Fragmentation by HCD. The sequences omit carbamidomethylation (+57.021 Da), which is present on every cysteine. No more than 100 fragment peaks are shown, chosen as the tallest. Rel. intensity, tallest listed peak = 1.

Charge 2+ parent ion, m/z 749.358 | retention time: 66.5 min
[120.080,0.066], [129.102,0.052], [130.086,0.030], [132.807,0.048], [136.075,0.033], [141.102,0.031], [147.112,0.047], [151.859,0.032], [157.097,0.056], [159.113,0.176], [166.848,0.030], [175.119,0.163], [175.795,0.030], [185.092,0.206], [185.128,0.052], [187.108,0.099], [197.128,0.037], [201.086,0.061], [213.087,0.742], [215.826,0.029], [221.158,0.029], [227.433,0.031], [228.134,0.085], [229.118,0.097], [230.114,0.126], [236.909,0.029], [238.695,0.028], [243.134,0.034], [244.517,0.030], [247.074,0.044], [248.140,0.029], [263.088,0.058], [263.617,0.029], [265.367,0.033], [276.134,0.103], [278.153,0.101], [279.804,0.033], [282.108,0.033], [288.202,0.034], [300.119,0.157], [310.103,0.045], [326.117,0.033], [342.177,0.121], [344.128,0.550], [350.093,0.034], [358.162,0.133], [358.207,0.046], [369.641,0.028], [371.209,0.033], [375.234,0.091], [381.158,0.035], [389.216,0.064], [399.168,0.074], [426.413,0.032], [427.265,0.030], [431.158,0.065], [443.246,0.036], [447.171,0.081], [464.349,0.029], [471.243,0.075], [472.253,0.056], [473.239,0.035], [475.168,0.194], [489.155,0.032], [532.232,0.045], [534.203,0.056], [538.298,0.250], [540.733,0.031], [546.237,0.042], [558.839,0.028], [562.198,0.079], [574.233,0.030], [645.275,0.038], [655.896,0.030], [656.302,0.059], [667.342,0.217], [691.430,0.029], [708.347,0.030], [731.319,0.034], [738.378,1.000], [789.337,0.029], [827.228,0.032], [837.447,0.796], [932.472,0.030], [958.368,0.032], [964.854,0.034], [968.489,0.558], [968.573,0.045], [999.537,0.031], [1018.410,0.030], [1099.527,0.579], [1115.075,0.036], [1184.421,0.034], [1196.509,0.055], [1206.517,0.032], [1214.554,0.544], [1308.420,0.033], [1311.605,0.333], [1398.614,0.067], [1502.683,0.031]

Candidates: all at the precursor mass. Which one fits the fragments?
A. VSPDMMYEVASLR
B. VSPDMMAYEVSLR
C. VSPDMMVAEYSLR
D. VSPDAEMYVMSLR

C

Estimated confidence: 0.99
Identified fragments: imm. Y = 136.075; internal-SP-CO = 157.097; a2 = 159.113; y1 = 175.119; internal-SP = 185.092; b2 = 187.108; internal-AE = 201.086; internal-PD = 213.087; internal-DM = 247.074; internal-MM = 263.088; internal-SPD-H2O = 282.108; y2 = 288.202; internal-SPD = 300.119; internal-PDM = 344.128; y3-NH3 = 358.207; y3 = 375.234; internal-SPDM = 431.158; internal-PDMM = 475.168; y4 = 538.298; internal-PDMMV = 574.233; internal-PDMMVA = 645.275; y11²⁺ = 656.302; y5 = 667.342; y6 = 738.378; y7 = 837.447; y8 = 968.489; y9 = 1099.527; y10 = 1214.554; y11 = 1311.605